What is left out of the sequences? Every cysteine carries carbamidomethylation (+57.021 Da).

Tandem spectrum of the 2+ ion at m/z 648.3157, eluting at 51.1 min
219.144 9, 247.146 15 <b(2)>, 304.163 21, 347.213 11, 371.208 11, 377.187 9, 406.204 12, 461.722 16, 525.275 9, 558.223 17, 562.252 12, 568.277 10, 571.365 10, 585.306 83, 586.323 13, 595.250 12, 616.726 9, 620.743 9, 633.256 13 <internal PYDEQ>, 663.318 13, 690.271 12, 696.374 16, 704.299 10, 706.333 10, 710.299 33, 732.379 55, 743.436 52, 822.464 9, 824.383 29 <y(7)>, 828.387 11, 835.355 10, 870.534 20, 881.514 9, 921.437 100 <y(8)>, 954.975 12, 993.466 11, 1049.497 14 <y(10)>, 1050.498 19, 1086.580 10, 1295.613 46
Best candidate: VFGAPYDEQAAK - probable, 90%
Monoisotopic mass: 1294.6194 Da | Matched intensity: 21% | Bonds covered: 3 of 11 | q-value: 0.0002 | Protein: Elongation factor 1-gamma (tef3, P40921) | Residues: 116-127 | Order not shown by the fragments: V1-F2, G3-A4, Y6-K12

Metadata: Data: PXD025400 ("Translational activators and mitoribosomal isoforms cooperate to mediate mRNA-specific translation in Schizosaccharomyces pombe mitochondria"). In terms of species, the sample is from Schizosaccharomyces pombe 927. Experimental condition: material: mitochondria; extract: anti-cMyc immunoprecipitate. For digestion, trypsin was used. Mass spectrometer used: timsTOF Pro.